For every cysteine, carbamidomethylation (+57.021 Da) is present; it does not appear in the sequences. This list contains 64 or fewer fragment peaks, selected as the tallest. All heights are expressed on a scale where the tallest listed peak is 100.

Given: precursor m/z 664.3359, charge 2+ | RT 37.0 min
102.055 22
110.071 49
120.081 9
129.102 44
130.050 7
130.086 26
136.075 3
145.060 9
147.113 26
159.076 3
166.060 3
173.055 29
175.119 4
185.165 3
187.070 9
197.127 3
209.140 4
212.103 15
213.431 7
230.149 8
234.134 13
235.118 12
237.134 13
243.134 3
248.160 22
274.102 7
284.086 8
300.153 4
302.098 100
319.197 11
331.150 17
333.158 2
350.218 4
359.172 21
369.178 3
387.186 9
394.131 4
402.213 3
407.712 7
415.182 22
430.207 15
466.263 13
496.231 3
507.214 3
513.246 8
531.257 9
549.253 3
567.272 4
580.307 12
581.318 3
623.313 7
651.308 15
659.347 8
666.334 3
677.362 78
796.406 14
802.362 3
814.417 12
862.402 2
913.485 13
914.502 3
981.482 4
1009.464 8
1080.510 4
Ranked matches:
* DGQ[+0.9840]LVHPNFATK (99%)
Modified residues: deamidation on Q3
Theoretical neutral mass: 1326.6568 Da
Precursor mass error: +0.3 ppm
Share of listed intensity explained: 85%
Backbone bonds with an ion: 10 of 11
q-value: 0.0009
Measured neutral mass: 1326.657 Da
Stretches of unproven order: D1-G2
Peak assignments:
110.071 imm. H
120.081 imm. F
129.102 y1-H2O
130.086 y1-NH3
145.060 a2
147.113 y1
159.076 int GQ[+0.9840]-CO
173.055 b2
187.070 int GQ[+0.9840]
209.140 int VH-CO
212.103 int PN
230.149 y2-H2O
235.118 int HP
237.134 int VH
243.134 int Q[+0.9840]L
248.160 y2
274.102 a3
284.086 b3-H2O
300.153 int GQ[+0.9840]L
302.098 b3
319.197 y3
333.158 int NFA
350.218 int LVH
359.172 int PNF
387.186 a4
407.712 y7^2
415.182 b4
430.207 int PNFA
466.263 y4
496.231 int HPNF
531.257 int PNFAT
580.307 y5
623.313 a6
651.308 b6
659.347 y6-H2O
677.362 y6
796.406 y7-H2O
814.417 y7
862.402 b8
913.485 y8
981.482 a9
1009.464 b9
1080.510 b10

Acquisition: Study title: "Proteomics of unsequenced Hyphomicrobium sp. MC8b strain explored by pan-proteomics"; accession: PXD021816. Material from Hyphomicrobium sp. MC8b was analysed. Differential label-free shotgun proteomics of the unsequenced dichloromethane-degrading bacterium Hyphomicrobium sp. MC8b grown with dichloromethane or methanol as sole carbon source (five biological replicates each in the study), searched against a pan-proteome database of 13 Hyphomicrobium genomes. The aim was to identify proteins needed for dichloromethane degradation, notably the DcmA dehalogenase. The sample: strain: MC8b; material: cells; medium: mineral minimal medium; time: exponential phase; genome: PRJEB40967. The proteins were cleaved with trypsin. Instrument of acquisition: Q Exactive HF.